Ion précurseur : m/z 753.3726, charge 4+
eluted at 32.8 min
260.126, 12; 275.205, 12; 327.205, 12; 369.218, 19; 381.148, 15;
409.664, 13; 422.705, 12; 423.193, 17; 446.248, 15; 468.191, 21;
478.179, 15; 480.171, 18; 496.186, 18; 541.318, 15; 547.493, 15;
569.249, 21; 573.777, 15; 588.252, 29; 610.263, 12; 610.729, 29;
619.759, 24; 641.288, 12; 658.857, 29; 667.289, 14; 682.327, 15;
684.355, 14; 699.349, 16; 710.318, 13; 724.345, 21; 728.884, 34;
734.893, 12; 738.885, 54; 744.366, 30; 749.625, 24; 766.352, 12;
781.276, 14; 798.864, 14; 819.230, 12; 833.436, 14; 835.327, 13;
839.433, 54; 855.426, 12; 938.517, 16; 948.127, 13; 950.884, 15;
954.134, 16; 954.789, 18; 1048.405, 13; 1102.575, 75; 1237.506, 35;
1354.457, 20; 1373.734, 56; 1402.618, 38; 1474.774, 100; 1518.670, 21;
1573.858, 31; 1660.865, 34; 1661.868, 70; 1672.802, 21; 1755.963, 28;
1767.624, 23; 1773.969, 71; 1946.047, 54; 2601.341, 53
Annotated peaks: y14 at 1474.774, y10 at 1102.575, y17 at 1773.969, y13 at 1373.734, y19 at 1946.047, b12 at 1237.506, y16 at 1660.865, y14-H2O^2 at 728.884, y15 at 1573.858, y12^2 at 658.857, y17-H2O at 1755.963, a4 at 468.191, b15-H2O at 1518.670, b4 at 496.186, b4-H2O at 478.179, b8 at 835.327, b10-NH3 at 1048.405, y2 at 275.205, int. TGT at 260.126
ID: YNMSPGQGTEATISVTGTLPN[Deamidated]GDKVTDKK
Confidence: fair
Measured neutral mass: 3009.461 Da

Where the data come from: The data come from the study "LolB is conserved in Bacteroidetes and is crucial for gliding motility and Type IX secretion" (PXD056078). Material from Flavobacterium johnsoniae was analysed. Digest: trypsin. Which instrument? timsTOF Pro.